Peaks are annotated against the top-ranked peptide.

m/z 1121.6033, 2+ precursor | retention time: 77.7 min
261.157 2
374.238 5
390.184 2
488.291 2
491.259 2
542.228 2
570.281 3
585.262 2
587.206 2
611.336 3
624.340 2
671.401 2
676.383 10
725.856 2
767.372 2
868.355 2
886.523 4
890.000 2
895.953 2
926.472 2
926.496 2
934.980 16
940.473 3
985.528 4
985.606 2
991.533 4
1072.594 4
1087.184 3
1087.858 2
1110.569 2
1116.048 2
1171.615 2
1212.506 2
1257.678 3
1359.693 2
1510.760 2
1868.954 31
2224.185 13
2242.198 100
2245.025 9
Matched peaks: 676.38 is y6, 886.52 is y8 +PI, 1072.59 is y10 +DA, 1257.68 is y12 +NA, 1868.95 is y18, 934.98 is y18++, 991.53 is y19++ +L, 261.16 is b2 +FL, 374.24 is b3 +L, 985.53 is b9, 926.47 is y18-NH3++, 2242.20 is p
Possible identities:
* FLLPASDQLNADAPITLN[Deamidated]SLK: likely
Measured neutral mass: 2241.192 Da

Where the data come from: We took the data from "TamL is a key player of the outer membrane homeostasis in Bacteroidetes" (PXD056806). Sample species: Flavobacterium johnsoniae. The protease here was trypsin. The data come from timsTOF Pro.